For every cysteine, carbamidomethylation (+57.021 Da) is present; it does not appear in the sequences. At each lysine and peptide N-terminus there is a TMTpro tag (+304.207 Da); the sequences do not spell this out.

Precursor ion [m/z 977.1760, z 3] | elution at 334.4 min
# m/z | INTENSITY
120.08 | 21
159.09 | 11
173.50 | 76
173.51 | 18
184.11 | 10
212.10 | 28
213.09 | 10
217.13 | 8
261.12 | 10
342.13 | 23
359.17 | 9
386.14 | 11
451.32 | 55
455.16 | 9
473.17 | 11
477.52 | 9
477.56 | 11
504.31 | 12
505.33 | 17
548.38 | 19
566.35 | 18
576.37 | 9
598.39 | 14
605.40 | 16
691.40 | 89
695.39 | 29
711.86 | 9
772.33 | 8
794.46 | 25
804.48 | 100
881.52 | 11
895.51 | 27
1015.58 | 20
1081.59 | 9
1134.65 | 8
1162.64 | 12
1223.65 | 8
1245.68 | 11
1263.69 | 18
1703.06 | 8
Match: SLADLPNFTPFPDEWTVEDK (very strong)
Modifications: only the fixed ones
Calculated monoisotopic mass: 2928.5042 Da
Mass error: +0.7 ppm
Share of listed intensity explained: 72%
Backbone bonds with an ion: 14 of 19
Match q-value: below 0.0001
Observed mass: 2928.506 Da
Explained peaks: imm. F 120.08 | imm. W 159.09 | internal PN-28 184.11 | internal PN 212.10 | internal PD 213.09 | internal PDE 342.13 | internal PNF 359.17 | y(1) 451.32 | b(2) 505.33 | a(3) 548.38 | y(2) 566.35 | b(3) 576.37 | b(4) 691.40 | y(3) 695.39 | y(9)(2+) 711.86 | internal PFPDEW 772.33 | y(4) 794.46 | b(5) 804.48 | y(5) 895.51 | b(7) 1015.58 | y(6) 1081.59 | a(8) 1134.65 | b(8) 1162.64 | b(9)-18 1245.68 | b(9) 1263.69

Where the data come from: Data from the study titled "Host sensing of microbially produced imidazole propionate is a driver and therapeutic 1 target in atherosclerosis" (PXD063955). The sample was sourced from Mus musculus. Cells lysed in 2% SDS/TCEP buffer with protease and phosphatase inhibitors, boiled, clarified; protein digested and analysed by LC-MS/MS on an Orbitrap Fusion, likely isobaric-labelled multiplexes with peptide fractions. Protease used: trypsin. The spectra come from Orbitrap Fusion, and fragmentation was by HCD.